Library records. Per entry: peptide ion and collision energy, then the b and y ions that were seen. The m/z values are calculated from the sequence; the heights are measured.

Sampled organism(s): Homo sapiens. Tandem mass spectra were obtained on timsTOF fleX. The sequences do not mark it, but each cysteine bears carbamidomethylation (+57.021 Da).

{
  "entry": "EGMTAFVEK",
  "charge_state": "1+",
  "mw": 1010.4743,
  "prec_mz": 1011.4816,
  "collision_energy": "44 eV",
  "peaks": [[490.197, 100, "b5"], [522.292, 75, "y4"], [637.265, 42, "b6"], [736.333, 100, "b7"], [825.417, 57, "y7"], [865.376, 62, "b8"], [882.439, 95, "y8"]]
}

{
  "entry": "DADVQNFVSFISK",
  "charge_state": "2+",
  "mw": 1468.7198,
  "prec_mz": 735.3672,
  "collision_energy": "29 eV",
  "peaks": [[302.098, 51, "b3"], [347.229, 38, "y3"], [401.167, 56, "b4"], [494.297, 27, "y4"], [529.225, 59, "b5"], [581.329, 67, "y5"], [643.268, 37, "b6"], [680.398, 36, "y6"], [790.337, 26, "b7"], [827.466, 15, "y7"], [889.405, 39, "b8"], [941.509, 48, "y8"], [976.437, 18, "b9"], [1069.568, 100, "y9"], [1123.505, 40, "b10"], [1236.589, 26, "b11"]]
}

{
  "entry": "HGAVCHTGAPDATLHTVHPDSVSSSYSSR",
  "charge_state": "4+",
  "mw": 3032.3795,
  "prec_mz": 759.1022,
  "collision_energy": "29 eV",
  "peaks": [[365.193, 43, "b4"], [586.265, 81, "y11++"], [662.283, 73, "b6"], [754.852, 100, "y14++"], [773.342, 10, "y7"], [872.411, 45, "y8"], [891.389, 98, "b9"], [1072.006, 54, "y20++"], [1171.523, 50, "y11"], [1186.559, 63, "y23++"]]
}

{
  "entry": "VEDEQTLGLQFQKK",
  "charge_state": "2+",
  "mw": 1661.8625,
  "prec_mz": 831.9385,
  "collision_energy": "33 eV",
  "peaks": [[344.145, 53, "b3"], [550.335, 100, "y4"], [678.393, 45, "y5"], [702.294, 62, "b6"], [791.477, 21, "y6"], [815.378, 56, "b7"], [848.499, 60, "y7"], [961.583, 37, "y8"], [1062.631, 30, "y9"]]
}

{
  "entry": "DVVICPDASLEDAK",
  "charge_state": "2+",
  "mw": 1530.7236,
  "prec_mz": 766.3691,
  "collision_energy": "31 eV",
  "peaks": [[215.103, 19, "b2"], [314.171, 100, "b3"], [333.177, 22, "y3"], [427.255, 88, "b4"], [462.219, 27, "y4"], [575.304, 22, "y5"], [587.286, 42, "b5"], [662.336, 23, "y6"], [684.339, 14, "b6"], [733.373, 36, "y7"], [799.365, 23, "b7"], [848.400, 10, "y8"], [870.403, 12, "b8"], [945.452, 79, "y9"], [1070.519, 19, "b10"], [1105.483, 44, "y10"], [1218.567, 18, "y11"], [1317.635, 4, "y12"], [1416.704, 4, "y13"]]
}

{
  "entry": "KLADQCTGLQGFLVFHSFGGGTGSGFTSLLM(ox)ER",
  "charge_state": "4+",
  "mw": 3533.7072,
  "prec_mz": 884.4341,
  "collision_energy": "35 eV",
  "peaks": [[428.250, 33, "b4"], [433.226, 59, "y7++"], [437.708, 49, "b8++"], [451.197, 62, "y3"], [506.760, 34, "y8++"], [535.271, 36, "y9++"], [556.309, 30, "b5"], [564.281, 100, "y4"], [586.790, 43, "b11++"], [607.298, 50, "y11++"], [657.822, 71, "y12++"], [660.324, 68, "b12++"], [677.365, 48, "y5"], [716.866, 50, "b13++"], [764.397, 73, "y6"], [817.387, 36, "b7"], [865.445, 54, "y7"], [874.409, 23, "b8"], [987.493, 40, "b9"], [1012.513, 35, "y8"], [1025.514, 41, "b18++"], [1052.002, 31, "y20++"], [1054.025, 20, "b19++"], [1069.535, 25, "y9"], [1108.544, 20, "y21++"], [1111.047, 43, "b21++"], [1156.567, 20, "y10"], [1161.570, 40, "b22++"], [1233.597, 6, "b24++"], [1262.108, 40, "b25++"], [1335.642, 40, "b26++"], [1486.224, 42, "b29++"]]
}

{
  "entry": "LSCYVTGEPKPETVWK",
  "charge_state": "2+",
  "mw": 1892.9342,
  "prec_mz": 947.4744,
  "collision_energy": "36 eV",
  "peaks": [[623.286, 59, "b5"], [910.398, 47, "b8"], [984.551, 100, "y8"], [1007.450, 62, "b9"], [1271.663, 68, "y11"]]
}

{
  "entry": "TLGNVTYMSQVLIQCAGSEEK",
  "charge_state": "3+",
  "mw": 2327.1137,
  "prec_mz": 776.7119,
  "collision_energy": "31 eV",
  "peaks": [[485.272, 33, "b5"], [492.230, 33, "y4"], [511.235, 47, "y9++"], [549.251, 100, "y5"], [567.777, 47, "y10++"], [586.320, 81, "b6"], [617.311, 56, "y11++"], [620.289, 51, "y6"], [681.340, 50, "y12++"], [749.383, 31, "b7"], [780.319, 68, "y7"], [790.376, 76, "y14++"], [871.908, 50, "y15++"], [880.423, 33, "b8"], [908.378, 90, "y8"], [922.432, 37, "y16++"], [967.455, 50, "b9"], [1021.462, 19, "y9"], [1057.498, 39, "y19++"], [1095.514, 36, "b10"], [1134.546, 49, "y10"], [1194.582, 35, "b11"], [1307.666, 40, "b12"], [1420.750, 24, "b13"]]
}

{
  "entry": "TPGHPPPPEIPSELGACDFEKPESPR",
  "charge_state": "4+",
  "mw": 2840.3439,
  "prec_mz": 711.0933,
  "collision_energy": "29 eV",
  "peaks": [[391.203, 64, "b8++"], [455.725, 50, "b9++"], [512.267, 27, "b10++"], [668.830, 79, "b13++"], [696.814, 86, "y12++"], [725.372, 79, "b14++"], [753.356, 14, "y13++"], [817.878, 16, "y14++"], [861.394, 36, "y15++"], [909.920, 100, "y16++"], [910.442, 56, "b9"], [1023.526, 51, "b10"], [1079.510, 22, "y19++"]]
}

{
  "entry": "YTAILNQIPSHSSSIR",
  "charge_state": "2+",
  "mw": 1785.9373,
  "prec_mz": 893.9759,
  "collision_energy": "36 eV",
  "peaks": [[549.299, 58, "y5"], [676.366, 51, "b6"], [804.425, 68, "b7"], [870.443, 56, "y8"], [917.509, 61, "b8"], [983.527, 52, "y9"], [1111.585, 100, "y10"], [1225.628, 46, "y11"], [1238.653, 61, "b11"], [1338.712, 24, "y12"]]
}